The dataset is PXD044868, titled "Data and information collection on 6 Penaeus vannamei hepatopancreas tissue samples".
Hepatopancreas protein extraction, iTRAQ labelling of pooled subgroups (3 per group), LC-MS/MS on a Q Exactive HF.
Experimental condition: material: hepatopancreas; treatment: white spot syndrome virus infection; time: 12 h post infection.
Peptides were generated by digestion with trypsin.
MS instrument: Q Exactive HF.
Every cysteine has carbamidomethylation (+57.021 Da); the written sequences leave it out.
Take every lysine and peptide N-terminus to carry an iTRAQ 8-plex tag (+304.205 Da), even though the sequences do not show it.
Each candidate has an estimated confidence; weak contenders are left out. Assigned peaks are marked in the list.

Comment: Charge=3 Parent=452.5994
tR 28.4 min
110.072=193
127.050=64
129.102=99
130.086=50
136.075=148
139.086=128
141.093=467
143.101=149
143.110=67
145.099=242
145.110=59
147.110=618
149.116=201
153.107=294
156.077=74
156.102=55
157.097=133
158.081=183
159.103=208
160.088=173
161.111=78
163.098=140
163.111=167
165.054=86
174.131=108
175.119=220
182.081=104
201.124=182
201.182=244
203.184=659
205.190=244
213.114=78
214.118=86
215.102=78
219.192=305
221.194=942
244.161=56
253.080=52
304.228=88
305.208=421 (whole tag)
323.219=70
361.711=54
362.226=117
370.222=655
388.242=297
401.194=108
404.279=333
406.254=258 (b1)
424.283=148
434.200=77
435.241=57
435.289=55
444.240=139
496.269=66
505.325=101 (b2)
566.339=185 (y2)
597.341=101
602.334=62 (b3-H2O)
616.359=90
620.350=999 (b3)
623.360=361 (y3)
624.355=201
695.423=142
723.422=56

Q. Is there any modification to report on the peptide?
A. No, there is none to report.

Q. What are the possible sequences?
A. TVDLGDK
P(correct): 0.90

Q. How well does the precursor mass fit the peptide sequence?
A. theoretical_mz=452.6045; error=-11.3 ppm.

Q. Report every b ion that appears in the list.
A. b1, b2 and b3.

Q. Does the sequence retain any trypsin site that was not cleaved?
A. None.

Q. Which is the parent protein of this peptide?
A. Endoribonuclease-like protein (C7M84_000958, A0A423TV46), residues 274 to 280.